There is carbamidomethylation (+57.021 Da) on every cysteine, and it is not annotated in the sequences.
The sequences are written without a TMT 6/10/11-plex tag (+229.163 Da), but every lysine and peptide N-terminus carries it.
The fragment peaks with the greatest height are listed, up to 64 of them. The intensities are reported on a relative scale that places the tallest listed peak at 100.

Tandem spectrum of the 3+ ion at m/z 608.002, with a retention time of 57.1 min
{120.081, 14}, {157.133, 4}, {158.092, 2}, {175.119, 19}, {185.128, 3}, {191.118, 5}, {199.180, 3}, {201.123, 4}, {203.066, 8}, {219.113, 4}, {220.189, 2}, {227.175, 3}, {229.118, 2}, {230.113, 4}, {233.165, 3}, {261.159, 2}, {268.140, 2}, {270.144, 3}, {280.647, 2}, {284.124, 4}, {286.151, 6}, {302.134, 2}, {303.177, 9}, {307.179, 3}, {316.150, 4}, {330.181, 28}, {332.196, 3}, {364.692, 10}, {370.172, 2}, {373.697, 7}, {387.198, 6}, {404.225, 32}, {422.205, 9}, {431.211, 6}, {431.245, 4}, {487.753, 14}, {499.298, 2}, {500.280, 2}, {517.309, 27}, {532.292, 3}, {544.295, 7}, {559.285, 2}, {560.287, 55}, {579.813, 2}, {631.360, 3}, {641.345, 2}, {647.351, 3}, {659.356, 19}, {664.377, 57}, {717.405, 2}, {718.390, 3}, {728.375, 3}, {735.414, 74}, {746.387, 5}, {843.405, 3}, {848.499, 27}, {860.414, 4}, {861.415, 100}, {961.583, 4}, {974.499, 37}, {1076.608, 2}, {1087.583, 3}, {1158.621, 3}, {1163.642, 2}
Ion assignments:
y1 +R 175.12
y2 +Q 303.18
y3 +T 404.23
y4 +L 517.31
y5 +F 664.38
y6 +A 735.41
y7 +L 848.50
y8 +L 961.58
y9 +D 1076.61
y10 +S 1163.64
b3 +SGG 431.25
b4 +E 560.29
b5 +V 659.36
b6 +S 746.39
b7 +D 861.42
b8 +L 974.50
b9 +L 1087.58
b10 +A 1158.62
y1-NH3 158.09
y2-NH3 286.15
y3-NH3 387.20
y4-H2O 499.30
y4-NH3 500.28
y5-NH3 647.35
y6-H2O 717.41
y6-NH3 718.39
b5-H2O 641.35
b6-H2O 728.38
b7-H2O 843.41
a4 532.29
a5 631.36
LA-CO internal 157.13
LA internal 185.13
AF-CO internal 191.12
LL-CO internal 199.18
EV-CO internal 201.12
SD internal 203.07
AF internal 219.11
LL internal 227.18
EV internal 229.12
TQ internal 230.11
FL-CO internal 233.17
FL internal 261.16
VSD-H2O internal 284.12
VSD internal 302.13
EVS internal 316.15
LAF internal 332.20
imm. F 120.08
Sequence: SGGEVSDLLAFLTQR
Conf.: secure
Competing matches: none close
Modifications: only the fixed ones; Formula: C77[13C]4H133N20[15N]O26; Monoisotopic mass: 1820.9835 Da; Bond coverage: 12 of 14

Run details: The sample derives from Oceanidesulfovibrio marinus. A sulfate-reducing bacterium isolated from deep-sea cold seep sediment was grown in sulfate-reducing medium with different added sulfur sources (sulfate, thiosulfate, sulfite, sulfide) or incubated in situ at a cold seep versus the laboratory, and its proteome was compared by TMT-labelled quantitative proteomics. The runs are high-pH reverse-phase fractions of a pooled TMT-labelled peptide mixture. Experimental condition: run type: fraction series; strain: CS1; material: cells. Proteins were proteolysed with trypsin. Measured on Q Exactive Plus (HCD).